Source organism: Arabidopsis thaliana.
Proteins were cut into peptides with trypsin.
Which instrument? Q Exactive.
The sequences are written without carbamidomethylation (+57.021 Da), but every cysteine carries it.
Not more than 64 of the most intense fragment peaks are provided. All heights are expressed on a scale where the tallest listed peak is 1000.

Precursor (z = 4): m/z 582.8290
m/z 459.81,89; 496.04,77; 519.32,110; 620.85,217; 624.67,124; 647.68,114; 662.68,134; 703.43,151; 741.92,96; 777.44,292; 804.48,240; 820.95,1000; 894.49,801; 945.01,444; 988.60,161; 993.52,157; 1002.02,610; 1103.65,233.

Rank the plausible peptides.
ILVNTFSALEHDALTSVEKLK (confidence 99%)

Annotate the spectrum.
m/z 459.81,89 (?); 496.04,77 (?); 519.32,110 (?); 620.85,217 (y11^2+); 624.67,124 (?); 647.68,114 (?); 662.68,134 (?); 703.43,151 (y6); 741.92,96 (y13^2+); 777.44,292 (y14^2+); 804.48,240 (y7); 820.95,1000 (y15^2+); 894.49,801 (y16^2+); 945.01,444 (y17^2+); 988.60,161 (y9); 993.52,157 (y18-NH3^2+); 1002.02,610 (y18^2+); 1103.65,233 (y10).